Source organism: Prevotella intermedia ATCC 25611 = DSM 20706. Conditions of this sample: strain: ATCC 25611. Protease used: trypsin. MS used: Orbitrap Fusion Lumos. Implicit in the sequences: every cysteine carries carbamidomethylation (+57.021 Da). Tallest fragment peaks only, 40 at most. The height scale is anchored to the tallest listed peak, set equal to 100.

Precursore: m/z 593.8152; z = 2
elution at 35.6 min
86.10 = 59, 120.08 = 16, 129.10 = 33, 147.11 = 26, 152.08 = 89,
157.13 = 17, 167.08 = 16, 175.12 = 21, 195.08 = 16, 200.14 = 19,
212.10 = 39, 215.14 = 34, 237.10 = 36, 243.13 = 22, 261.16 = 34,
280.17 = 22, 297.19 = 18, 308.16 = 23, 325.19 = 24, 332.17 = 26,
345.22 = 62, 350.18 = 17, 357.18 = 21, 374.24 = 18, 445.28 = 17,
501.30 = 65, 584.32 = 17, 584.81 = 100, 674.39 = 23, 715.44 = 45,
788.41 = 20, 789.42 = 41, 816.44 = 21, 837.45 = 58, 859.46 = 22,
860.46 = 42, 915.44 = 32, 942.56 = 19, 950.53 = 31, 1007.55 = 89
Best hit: [+42.0106]-HGIYTLDGIR
Probability: 0.80
Close rivals: something unlisted (0.20)
Marked peaks: 584.81: prec-H2O++ | 152.08: a1+ | 1007.55: y9+ | 345.22: y3+ | 86.10: imm L/I | 837.45: y7+ | 237.10: b2+ | 215.14: int TL | 950.53: y8+ | 332.17: b3-H2O+ | 674.39: y6+ | 175.12: y1+ | 350.18: b3+